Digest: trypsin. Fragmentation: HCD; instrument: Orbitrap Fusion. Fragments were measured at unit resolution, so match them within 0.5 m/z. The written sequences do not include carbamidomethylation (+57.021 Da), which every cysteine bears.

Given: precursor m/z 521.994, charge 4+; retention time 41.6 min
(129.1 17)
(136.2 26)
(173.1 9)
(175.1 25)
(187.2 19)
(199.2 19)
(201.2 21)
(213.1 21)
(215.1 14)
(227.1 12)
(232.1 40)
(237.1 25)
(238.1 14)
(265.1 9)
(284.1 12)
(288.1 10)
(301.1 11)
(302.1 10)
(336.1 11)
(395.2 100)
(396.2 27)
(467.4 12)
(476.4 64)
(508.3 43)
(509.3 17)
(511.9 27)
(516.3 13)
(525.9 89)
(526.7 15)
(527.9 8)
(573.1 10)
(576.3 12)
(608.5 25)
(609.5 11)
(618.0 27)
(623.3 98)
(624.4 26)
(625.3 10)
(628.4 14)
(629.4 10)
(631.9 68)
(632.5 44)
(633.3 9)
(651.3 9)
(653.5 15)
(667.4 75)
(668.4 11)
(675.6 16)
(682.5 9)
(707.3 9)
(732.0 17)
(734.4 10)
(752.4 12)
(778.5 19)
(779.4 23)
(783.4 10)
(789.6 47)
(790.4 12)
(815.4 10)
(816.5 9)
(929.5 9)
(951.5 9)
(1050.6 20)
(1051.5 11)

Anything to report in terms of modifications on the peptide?
No, none.

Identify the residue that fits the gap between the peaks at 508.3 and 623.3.
The peaks are 115.0 apart, matching aspartate (D) with residue mass 115.0.

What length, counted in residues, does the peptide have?
18 residues long.

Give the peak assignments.
- 175.1: y1
- 232.1: y2
- 395.2: y3
- 508.3: y4
- 623.3: y5
- 752.4: y6
- 301.1: b3
- 951.5: b8
- 476.4: b8^2
- 1050.6: b9
- 525.9: b9^2
- 631.9: b11^2
- 667.4: b12^2
- 732.0: b13^2
- 789.6: b14^2
- 215.1: y2-NH3
- 734.4: y6-H2O
- 136.2: imm Y
- 396.2: y3 iso1
- 509.3: y4 iso1
- 624.4: y5 iso1
- 1051.5: b9 iso1

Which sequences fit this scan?
KGDYRESDVPDAEDLYGR
Reliability: very strong

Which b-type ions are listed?
b3, b8, b9, b11, b12, b13 and b14.

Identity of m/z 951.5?
The peak at m/z 951.5 comes from b8, that is, the first 8 residues (KGDYRESD), charge 1+.

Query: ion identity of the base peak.
That peak, m/z 395.2, is y3: the last 3 residues (YGR), charge 1+.

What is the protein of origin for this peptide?
dTDP-4-dehydrorhamnose reductase (TK0001_1611, A0A2N9ALN2), residues 116 to 133.